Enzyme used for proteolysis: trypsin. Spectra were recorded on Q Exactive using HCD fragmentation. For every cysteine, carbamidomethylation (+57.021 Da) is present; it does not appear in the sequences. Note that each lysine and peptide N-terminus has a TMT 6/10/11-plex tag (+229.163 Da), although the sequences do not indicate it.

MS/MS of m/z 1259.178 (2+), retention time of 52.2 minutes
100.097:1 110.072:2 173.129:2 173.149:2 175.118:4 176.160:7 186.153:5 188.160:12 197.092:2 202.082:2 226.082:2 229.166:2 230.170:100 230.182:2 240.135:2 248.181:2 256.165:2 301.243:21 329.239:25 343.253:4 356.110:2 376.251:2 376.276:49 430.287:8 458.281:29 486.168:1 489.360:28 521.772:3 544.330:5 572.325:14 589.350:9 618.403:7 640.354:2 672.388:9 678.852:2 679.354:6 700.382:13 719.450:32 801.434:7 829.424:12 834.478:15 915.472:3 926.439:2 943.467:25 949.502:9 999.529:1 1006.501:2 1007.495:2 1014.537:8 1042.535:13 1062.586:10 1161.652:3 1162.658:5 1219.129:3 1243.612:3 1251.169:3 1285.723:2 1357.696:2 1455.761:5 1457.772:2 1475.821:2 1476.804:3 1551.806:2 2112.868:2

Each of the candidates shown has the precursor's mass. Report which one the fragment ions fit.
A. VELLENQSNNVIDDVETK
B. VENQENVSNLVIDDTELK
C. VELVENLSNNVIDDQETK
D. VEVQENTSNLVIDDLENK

VENQENVSNLVIDDTELK, listed as B. How many b and y ions does each candidate match? 3 for A, 18 for B, 3 for C and 3 for D.

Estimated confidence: 0.99
Labelled peaks:
* 376.276 = y1
* 489.360 = y2
* 618.403 = y3
* 719.450 = y4
* 834.478 = y5
* 949.502 = y6
* 1062.586 = y7
* 1161.652 = y8
* 1475.821 = y11
* 329.239 = b1
* 458.281 = b2
* 572.325 = b3
* 700.382 = b4
* 829.424 = b5
* 943.467 = b6
* 1042.535 = b7
* 1243.612 = b9
* 1455.761 = b11
* 926.439 = b6-NH3
* 301.243 = a1
* 430.287 = a2
* 544.330 = a3
* 672.388 = a4
* 801.434 = a5
* 915.472 = a6
* 1014.537 = a7
* 202.082 = internal SN
* 230.170 = intact tag